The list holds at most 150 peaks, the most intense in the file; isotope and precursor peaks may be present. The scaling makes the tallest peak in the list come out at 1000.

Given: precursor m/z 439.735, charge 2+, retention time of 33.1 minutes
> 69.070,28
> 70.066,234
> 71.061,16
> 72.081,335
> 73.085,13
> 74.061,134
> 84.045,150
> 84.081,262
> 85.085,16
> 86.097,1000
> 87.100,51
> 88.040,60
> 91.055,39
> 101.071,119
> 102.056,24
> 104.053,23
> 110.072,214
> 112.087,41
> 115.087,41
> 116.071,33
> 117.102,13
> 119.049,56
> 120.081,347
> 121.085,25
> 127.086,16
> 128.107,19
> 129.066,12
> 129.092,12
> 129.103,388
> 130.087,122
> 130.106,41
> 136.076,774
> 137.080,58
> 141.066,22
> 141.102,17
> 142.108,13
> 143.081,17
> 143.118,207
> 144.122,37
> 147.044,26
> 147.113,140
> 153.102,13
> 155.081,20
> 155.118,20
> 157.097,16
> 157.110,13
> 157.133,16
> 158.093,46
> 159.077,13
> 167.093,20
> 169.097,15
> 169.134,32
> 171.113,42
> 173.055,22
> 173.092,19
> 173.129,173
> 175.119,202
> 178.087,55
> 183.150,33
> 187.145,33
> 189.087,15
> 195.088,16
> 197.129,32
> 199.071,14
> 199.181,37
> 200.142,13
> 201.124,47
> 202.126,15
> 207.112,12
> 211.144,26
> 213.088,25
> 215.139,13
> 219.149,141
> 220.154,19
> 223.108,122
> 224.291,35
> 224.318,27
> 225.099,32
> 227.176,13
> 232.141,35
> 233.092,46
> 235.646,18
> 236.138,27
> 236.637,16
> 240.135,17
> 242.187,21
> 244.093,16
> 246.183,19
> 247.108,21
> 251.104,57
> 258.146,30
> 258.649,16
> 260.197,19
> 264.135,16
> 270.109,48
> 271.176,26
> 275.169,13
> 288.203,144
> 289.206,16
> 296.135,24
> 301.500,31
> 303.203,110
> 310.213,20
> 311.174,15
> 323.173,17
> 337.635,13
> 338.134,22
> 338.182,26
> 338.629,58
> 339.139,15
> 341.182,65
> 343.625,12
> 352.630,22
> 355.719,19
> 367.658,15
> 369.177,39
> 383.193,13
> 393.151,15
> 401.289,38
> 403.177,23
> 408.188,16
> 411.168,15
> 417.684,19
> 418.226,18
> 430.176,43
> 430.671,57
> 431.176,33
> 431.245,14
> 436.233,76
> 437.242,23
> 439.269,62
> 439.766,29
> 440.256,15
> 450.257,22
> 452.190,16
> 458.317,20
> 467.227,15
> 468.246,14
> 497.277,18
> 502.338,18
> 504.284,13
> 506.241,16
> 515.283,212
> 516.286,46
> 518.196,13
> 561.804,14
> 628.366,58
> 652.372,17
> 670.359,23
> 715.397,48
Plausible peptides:
#1 YSLPDGVK | confident
PTMs: none; Elemental formula: C40H63N9O13; Matched intensity: 53%; Backbone bonds with an ion: 7 of 7; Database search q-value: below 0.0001; Protein match: WGR domain-containing protein (OGH68_25390, A0ABY6IBW6); Protein positions: 143-150; Order not fixed by the main ion series: none
Fragment ions: 86.097 imm L/I, 136.076 imm Y, 129.103 y1-H2O+, 72.081 imm V, 84.081 imm K-NH3, 70.066 imm P, 515.283 y5+, 173.129 internal SL-CO, 147.113 y1+, 130.087 y1-NH3+, 223.108 a2+, 303.203 y3+, 88.040 imm D, 137.080 imm Y isotope, 628.366 y6+, 251.104 b2+, 87.100 imm L/I isotope, 270.109 internal PDG, 715.397 y7+, 201.124 internal SL, 233.092 b2-H2O+, 516.286 y5+ isotope, 130.106 y1-H2O+ isotope, 369.177 internal PDGV, 183.150 internal LP-CO, 258.146 y5++, 211.144 internal LP, 213.088 internal PD, 173.055 internal DG, 246.183 y2+, 418.226 y4+, 497.277 y5-H2O+, 85.085 imm K-NH3 isotope, 258.649 y5++ isotope, 157.097 internal GV, 202.126 internal SL isotope, 73.085 imm V isotope, 383.193 internal LPDG

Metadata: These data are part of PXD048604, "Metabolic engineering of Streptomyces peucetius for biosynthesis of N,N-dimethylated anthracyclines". Taxonomy: Streptomyces peucetius subsp. caesius. Enzyme: trypsin. Mass spectrometer Q Exactive HF, fragmentation HCD.